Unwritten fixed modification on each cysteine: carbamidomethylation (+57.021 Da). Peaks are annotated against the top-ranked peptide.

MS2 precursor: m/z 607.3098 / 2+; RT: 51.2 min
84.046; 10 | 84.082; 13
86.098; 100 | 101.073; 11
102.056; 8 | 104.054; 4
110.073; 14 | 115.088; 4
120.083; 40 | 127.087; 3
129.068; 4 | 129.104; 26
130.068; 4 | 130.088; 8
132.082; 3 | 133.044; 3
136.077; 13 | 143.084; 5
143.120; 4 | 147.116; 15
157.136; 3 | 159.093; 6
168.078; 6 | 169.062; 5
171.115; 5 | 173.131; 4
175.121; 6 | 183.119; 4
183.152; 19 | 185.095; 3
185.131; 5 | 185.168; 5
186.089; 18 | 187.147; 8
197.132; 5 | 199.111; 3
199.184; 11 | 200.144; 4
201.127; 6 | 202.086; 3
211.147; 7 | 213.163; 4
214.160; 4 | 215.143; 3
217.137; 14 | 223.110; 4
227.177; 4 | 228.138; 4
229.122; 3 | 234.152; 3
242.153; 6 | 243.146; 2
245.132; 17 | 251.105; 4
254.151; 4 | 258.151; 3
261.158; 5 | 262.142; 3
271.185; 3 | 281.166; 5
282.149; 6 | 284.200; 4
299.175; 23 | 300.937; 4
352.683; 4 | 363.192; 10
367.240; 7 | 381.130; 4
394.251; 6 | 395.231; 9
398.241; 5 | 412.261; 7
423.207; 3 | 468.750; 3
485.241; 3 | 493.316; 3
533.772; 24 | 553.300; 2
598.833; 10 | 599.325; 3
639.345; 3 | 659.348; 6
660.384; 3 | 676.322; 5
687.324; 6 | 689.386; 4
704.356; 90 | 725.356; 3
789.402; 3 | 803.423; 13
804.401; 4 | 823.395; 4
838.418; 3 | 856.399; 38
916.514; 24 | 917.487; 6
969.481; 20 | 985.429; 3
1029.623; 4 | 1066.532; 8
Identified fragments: 84.08 is immonium K-NH3, 86.10 is immonium L/I, 120.08 is immonium F, 129.10 is y1-H2O, 130.09 is y1-NH3, 133.04 is immonium C(cam), 136.08 is immonium Y, 147.12 is y1, 217.14 is a2, 245.13 is b2, 262.14 is y2, 363.19 is y3, 381.13 is GCY internal, 485.24 is y8++, 533.77 is y9++, 639.35 is y5, 704.36 is PIGCYI internal, 856.40 is y7, 969.48 is y8, 1066.53 is y9
Peptide: FPIGCYITDK
Probability correct: 99%
Mods: only the fixed ones | Calculated monoisotopic mass: 1212.5849 Da | Share of listed intensity explained: 50% | Backbone bonds with an ion: 7 of 9 | Termini: one end was not made by the enzyme | Order taken from the database: G4-C5, Y6-I7

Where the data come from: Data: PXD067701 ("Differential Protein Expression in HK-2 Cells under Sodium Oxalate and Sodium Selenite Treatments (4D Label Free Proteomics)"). Sample from Homo sapiens. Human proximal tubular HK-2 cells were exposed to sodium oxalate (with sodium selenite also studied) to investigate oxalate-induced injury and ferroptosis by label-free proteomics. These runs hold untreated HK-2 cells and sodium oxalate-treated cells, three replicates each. Sample details: strain: HK-2; material: cells; treatment: sodium oxalate. Proteins were proteolysed with trypsin. Acquisition details: instrument Q Exactive, fragmentation HCD.